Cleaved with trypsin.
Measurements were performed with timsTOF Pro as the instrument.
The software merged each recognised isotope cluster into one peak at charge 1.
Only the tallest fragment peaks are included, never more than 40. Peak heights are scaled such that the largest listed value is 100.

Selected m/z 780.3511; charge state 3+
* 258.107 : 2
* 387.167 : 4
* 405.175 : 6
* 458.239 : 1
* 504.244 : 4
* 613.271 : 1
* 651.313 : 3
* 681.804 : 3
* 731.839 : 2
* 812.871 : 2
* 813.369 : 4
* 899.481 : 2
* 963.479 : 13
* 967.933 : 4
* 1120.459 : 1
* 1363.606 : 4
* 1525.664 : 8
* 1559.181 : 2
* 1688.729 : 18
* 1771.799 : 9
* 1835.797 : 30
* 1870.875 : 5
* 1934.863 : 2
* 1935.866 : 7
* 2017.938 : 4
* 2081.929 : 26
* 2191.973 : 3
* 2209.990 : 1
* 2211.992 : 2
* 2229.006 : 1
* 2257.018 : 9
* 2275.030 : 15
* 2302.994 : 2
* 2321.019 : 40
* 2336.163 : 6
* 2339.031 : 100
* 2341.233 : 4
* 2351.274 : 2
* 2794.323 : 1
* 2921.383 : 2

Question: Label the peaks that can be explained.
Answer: parent (2339.031); y14 (1835.797); y16 (2081.929); y13 (1688.729); y8 (963.479); y14-CH4SO (1771.799); y12 (1525.664); b3 (405.175); y15-CH4SO (1870.875); y16-CH4SO (2017.938); b4 (504.244); b3-H2O (387.167); y15++ (967.933); y11++ (681.804); y17-H2O (2191.973); b5 (651.313); b2 (258.107); y8-CH4SO (899.481); y15 (1934.863); y10++ (613.271); y17 (2209.990)

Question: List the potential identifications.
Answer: EQFVFYYHM[Oxidation]DPFRPM[Oxidation]SGR (prob. 0.99)

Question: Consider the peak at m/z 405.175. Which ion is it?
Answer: The ion at m/z 405.175 is b3, corresponding to the first 3 residues (EQF), charge 1+.

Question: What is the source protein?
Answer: Myelin protein zero-like protein 2 (Mpzl2, O70255), residues 73 to 90.